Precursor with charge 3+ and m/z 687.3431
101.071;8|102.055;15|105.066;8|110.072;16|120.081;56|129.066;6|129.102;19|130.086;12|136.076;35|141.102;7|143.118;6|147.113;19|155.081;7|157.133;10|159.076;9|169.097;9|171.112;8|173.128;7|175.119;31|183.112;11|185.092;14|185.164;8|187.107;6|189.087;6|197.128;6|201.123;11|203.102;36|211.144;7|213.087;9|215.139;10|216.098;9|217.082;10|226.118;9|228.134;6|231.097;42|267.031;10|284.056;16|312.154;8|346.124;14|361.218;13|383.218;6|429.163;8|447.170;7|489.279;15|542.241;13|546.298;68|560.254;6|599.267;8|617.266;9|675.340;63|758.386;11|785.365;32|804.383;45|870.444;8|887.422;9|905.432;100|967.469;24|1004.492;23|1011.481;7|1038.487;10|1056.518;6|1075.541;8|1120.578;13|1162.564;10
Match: TEDTLGPALSAVTEEGGASVR, 0.99
Monoisotopic mass: 2059.0069 Da | Precursor error: +0.3 ppm | Intensity explained: 71% | Bonds covered: 15 of 20 | Species: Danio rerio
Ions assigned: y9 (905.432); y6 (546.298); y7 (675.340); y8 (804.383); b2 (231.097); a2 (203.102); b8 (785.365); y1 (175.119); b10-H2O (967.469); y10 (1004.492); y5 (489.279); E immonium (102.055); b3 (346.124); y3 (361.218); b5-H2O (542.241); internal LS (201.123); internal LS-H2O (183.112); y12 (1162.564); internal TL (215.139); internal DT (217.082); b2-H2O (213.087); internal SA (159.076); internal GAS (216.098); internal GPA (226.118); y9-H2O (887.422); internal PA (169.097); b6-H2O (599.267); internal LG (171.112); b4-H2O (429.163); internal GA-CO (101.071); y11 (1075.541); internal PA-CO (141.102); internal GP (155.081); internal LS-CO (173.128); b4 (447.170); b11 (1056.518); internal DT-CO (189.087); internal TL-H2O (197.128); internal GA (129.066); b5 (560.254); internal LG-CO (143.118); internal SV (187.107)

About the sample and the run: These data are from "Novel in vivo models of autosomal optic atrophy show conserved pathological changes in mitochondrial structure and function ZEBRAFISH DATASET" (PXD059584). organism=Danio rerio. The sample: material: larval heads. The sample was digested using trypsin. Spectra from Q Exactive. Note that fragments of known charge are reported as if singly charged.